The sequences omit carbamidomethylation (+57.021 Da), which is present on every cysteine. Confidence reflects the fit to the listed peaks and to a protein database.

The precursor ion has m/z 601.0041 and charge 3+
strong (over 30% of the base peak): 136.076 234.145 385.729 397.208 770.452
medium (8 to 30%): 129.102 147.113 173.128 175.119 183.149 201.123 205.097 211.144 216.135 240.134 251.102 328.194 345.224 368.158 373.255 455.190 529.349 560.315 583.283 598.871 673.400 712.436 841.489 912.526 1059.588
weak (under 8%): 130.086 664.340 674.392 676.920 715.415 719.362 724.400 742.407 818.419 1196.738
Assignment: GSLSGAVGLFAAPLSQVAR (prob. 0.90)
Theoretical neutral mass: 1799.9894 Da | Precursor error: +0.6 ppm | Explained intensity: 49% | Backbone bonds with an ion: 8 of 18 | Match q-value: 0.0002 | Residues whose order the peaks leave open: G1-L9, S15-Q16, V17-A18
Ions assigned: internal SL-CO (173.13); y1+ (175.12); internal PL-CO (183.15); internal SL (201.12); internal PL (211.14); b3-H2O+ (240.13); y3-NH3+ (328.19); y3+ (345.22); y7++ (385.73); y5+ (560.32); y6+ (673.40); b9-H2O+ (724.40); b9+ (742.41); y7+ (770.45); y8+ (841.49); y9+ (912.53); y10+ (1059.59)

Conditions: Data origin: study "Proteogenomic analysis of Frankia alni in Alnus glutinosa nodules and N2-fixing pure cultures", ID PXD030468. Sample organism: Frankia alni. Experimental condition: strain: ACN14a. The protease here was trypsin. Instrument = Q Exactive HF.